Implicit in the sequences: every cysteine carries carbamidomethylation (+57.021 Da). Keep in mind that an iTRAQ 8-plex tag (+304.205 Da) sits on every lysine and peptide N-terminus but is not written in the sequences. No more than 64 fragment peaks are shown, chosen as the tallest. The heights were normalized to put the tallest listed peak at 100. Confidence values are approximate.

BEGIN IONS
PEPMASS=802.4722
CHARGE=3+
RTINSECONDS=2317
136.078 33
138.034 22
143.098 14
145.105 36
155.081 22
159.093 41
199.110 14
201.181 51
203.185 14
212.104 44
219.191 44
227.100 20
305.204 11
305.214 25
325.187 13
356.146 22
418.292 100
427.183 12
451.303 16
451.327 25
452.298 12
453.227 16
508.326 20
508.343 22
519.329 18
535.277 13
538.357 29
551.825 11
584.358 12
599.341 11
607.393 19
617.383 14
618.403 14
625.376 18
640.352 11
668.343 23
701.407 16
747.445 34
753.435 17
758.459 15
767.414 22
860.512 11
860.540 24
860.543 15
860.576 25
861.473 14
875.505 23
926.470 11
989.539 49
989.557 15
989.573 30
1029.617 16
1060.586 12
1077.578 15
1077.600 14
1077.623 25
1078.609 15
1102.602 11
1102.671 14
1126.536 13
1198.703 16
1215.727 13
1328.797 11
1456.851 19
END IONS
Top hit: LTVEQNIIIPNIQSSK
Match confidence: 99%
Chemical formula: C93[13C]14H185N27[15N]2O32
Precursor error: -8.4 ppm
Matched intensity: 27%
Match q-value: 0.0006
Protein: Ferredoxin--nitrite reductase, chloroplastic (Ahy_B10g103087, A0A444X377)
Species: Arachis hypogaea
Peak labels: int. IPN (325.187), b1 (418.292), y1 (451.327), y2 (538.357), b3 (618.403), y3 (625.376), b4 (747.445), y4 (753.435), b5 (875.505), b6 (989.557), y7-NH3 (1060.586), y7 (1077.623), b8-NH3 (1198.703), b8 (1215.727), b9 (1328.797)

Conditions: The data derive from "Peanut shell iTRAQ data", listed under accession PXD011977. The sample derives from Arachis hypogaea. Recorded for this sample: run type: fraction series; material: shell; extract: high-pH reversed-phase peptide fraction; itraq channels: mixed treatment conditions. Protease used: trypsin. For these measurements the instrument was TripleTOF 5600.